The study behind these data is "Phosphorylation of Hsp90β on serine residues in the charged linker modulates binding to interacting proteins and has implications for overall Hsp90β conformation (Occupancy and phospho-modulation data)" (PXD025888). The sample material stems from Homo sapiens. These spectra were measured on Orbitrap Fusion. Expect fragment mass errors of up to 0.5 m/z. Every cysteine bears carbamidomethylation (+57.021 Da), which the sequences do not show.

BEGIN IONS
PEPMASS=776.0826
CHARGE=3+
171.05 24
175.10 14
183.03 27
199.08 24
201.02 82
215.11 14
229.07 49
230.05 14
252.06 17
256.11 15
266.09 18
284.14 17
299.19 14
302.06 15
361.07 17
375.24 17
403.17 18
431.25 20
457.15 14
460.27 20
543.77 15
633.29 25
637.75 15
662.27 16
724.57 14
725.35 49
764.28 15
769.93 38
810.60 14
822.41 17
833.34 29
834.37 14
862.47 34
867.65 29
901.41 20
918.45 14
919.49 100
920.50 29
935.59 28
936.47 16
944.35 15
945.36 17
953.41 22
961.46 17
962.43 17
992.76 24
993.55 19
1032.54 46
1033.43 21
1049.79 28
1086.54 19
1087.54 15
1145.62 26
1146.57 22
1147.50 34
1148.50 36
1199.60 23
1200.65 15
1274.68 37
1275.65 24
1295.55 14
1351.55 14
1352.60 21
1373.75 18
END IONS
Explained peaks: a2 (201.02), b2 (229.07), y2-18 (266.09), y2 (284.14), b4 (457.15), y8^2+ (460.27), y11^2+ (637.75), precursor-18^3+ (769.93), y14^2+ (810.60), b7 (822.41), y7 (862.47), y15^2+ (867.65), y8-18 (901.41), y8 (919.49), y8 iso1 (920.50), y16^2+ (935.59), b8 (953.41), y9 (1032.54), y9 iso1 (1033.43), y18^2+ (1049.79), b19^2+ (1086.54), y10 (1145.62), y10 iso1 (1146.57), y11 (1274.68), y11 iso1 (1275.65), y12 (1373.75)
Best candidate: EVLDK[Label:13C(6)15N(2)]NDMVELLGPR[Label:13C(6)15N(4)]PFAEK[Label:13C(6)15N(2)] [secure]
Mods: a heavy SILAC label on K5, a heavy SILAC label on R15 and a heavy SILAC label on K20
Calculated monoisotopic mass: 2325.2249 Da
Precursor error: +0.5 ppm
Backbone bonds with an ion: 13 of 19
Protein match: Mitochondrial inner membrane m-AAA protease component AFG3L2 (AFG3L2, Q9Y4W6)
Measured neutral mass: 2325.226 Da